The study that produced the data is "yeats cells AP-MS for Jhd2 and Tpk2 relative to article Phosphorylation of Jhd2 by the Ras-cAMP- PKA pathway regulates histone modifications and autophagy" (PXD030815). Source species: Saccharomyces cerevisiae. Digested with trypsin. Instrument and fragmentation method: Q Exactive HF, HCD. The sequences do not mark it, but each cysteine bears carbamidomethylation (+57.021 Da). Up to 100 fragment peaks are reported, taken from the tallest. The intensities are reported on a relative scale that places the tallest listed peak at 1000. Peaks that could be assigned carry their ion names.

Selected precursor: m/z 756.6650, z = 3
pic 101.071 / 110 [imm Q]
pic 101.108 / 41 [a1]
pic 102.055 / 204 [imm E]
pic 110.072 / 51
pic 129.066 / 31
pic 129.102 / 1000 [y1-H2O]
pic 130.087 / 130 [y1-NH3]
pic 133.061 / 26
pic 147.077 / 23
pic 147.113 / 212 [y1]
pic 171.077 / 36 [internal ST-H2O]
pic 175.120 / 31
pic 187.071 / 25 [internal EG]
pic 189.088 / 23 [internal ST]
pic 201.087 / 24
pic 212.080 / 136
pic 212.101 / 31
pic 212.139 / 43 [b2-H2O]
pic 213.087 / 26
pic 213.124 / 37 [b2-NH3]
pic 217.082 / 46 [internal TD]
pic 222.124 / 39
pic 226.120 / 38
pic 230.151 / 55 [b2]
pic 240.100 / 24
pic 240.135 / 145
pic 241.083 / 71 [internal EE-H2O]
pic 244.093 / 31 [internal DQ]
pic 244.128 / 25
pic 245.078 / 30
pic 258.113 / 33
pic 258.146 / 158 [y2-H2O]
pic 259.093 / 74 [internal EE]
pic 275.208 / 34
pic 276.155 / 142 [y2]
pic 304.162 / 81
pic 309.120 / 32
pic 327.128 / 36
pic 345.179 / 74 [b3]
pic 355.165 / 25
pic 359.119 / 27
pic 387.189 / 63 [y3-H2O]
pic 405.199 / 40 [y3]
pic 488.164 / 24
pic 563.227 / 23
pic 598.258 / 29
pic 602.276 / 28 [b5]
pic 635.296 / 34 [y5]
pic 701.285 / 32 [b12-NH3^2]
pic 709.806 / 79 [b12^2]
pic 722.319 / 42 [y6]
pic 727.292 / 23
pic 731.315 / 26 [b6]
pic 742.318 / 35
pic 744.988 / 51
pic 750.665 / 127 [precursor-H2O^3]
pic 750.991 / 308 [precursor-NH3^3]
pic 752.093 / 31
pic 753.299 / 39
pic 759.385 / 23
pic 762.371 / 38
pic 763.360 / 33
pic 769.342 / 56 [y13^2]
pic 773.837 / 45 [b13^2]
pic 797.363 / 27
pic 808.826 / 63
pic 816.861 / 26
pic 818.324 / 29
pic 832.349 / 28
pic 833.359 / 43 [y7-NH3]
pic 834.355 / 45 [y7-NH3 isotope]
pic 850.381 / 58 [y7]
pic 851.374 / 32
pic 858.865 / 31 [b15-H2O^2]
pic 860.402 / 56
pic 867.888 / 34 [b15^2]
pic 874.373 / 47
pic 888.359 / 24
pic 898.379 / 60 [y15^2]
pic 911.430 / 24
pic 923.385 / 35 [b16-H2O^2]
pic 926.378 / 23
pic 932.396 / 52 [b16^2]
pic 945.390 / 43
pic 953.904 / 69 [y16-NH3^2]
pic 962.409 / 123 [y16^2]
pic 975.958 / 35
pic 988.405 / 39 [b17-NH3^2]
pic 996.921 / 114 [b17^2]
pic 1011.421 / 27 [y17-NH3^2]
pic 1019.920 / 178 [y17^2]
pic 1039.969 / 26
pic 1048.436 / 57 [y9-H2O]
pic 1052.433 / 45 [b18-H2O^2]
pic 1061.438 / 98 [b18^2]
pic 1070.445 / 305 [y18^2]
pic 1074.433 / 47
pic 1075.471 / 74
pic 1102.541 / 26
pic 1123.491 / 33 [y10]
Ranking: {"KTDQEEEREGTDQSTEEEK": "confident, 99%"}
Mods: none
Molecular formula: C88H142N26O44
Precursor mass error: +2.6 ppm
Share of listed intensity explained: 71%
Backbone bonds with an ion: 14 of 18
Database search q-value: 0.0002
Organism: Saccharomyces cerevisiae
Observed mass: 2266.973 Da